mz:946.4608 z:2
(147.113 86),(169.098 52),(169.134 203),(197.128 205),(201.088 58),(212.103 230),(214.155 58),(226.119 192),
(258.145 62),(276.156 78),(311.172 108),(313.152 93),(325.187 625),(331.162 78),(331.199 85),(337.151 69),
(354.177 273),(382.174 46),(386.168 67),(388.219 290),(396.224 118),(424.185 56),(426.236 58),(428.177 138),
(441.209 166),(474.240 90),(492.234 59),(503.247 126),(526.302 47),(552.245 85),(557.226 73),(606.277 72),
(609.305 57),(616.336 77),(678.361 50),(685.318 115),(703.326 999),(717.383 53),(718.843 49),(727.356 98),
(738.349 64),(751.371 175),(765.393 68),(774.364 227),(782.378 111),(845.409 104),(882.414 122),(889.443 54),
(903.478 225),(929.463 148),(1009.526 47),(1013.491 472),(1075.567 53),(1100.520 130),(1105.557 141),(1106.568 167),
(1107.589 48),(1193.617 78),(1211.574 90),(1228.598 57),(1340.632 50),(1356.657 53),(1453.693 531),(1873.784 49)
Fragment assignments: y1 +K (147.113), y2 +E (276.156), y4 +TD (492.234), y6 +GG (606.277), y7 +P (703.326), y8 +A (774.364), y9 +A (845.409), y11 +PA (1013.491), y12 +S (1100.520), y13 +Q (1228.598), y14 +Q (1356.657), y15 +P (1453.693), y15++ (727.356), y18++ +PVQ (889.443), b2 +[Carbamyl]-AP (212.103), b3 +V (311.172), y2-H2O (258.145), y7-H2O (685.318), y13-NH3 (1211.574), y15-NH3++ (718.843), y16-H2O++ (782.378), PA internal (169.098), PV-CO internal (169.134), PV internal (197.128), QP internal (226.119), QSP internal (313.152), PVQ internal (325.187), QPQ internal (354.177), PGGTD internal (428.177), PQQS internal (441.209), PGGTDE internal (557.226), PQQSPA internal (609.305), PVQPQQ internal (678.361)
Proposed peptide: [Carbamyl]-APVQPQQSPAAAPGGTDEK
Est. probability: 99%
Modifications: carbamylation on the N-terminus
Matched intensity: 67%
Backbone bonds with an ion: 15 of 18
Neutral mass: 1890.907 Da

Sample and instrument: Origin (species): Homo sapiens. The digesting enzyme was trypsin. Fragmentation | HCD.